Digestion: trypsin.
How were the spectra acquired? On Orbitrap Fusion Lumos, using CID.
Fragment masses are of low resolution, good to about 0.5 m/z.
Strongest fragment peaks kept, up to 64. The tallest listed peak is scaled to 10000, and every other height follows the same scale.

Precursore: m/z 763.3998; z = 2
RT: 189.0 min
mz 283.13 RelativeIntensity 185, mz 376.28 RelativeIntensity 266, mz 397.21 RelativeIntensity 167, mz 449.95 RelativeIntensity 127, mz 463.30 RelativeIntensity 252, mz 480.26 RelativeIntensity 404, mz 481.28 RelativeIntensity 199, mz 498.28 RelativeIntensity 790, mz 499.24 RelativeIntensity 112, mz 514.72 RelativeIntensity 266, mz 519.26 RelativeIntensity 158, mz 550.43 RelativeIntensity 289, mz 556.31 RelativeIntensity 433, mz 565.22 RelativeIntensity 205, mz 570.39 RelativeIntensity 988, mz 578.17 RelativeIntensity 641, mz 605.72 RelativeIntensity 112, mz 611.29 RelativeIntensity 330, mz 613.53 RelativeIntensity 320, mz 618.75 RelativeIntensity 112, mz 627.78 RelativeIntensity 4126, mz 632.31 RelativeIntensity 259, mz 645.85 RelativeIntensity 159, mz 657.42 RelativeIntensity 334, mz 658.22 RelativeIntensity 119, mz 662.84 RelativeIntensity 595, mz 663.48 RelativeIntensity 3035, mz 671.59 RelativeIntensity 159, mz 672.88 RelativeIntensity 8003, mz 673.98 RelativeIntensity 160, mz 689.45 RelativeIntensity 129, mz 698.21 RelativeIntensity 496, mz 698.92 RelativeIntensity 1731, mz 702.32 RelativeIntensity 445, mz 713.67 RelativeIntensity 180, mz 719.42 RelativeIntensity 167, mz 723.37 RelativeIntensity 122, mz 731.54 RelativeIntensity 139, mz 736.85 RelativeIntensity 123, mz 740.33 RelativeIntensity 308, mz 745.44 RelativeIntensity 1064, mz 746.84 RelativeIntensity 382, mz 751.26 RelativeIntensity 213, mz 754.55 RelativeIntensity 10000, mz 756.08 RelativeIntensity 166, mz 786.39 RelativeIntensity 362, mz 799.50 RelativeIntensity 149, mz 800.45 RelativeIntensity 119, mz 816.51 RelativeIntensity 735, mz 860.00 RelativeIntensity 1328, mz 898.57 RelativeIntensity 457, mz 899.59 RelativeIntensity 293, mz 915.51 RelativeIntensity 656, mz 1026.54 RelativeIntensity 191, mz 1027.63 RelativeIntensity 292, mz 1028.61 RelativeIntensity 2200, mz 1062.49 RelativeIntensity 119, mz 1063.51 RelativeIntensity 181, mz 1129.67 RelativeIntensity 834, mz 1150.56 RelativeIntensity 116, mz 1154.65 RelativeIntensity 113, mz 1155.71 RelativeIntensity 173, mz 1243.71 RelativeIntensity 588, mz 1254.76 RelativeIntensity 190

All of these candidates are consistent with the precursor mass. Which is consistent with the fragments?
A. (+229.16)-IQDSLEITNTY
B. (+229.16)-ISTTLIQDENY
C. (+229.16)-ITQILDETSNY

The answer is (+229.16)-IQDSLEITNTY, option A.

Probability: 99%
Marked peaks: y2 (283.13); y3 (397.21); y4 (498.28); y5 (611.29); y6 (740.33); b5 (786.39); b6 (915.51); b7 (1028.61); b8 (1129.67); b9 (1243.71); y4-H2O (480.26); b6-NH3 (898.57); precursor-H2O^2 (754.55); y4+i (499.24); b6-NH3+i (899.59)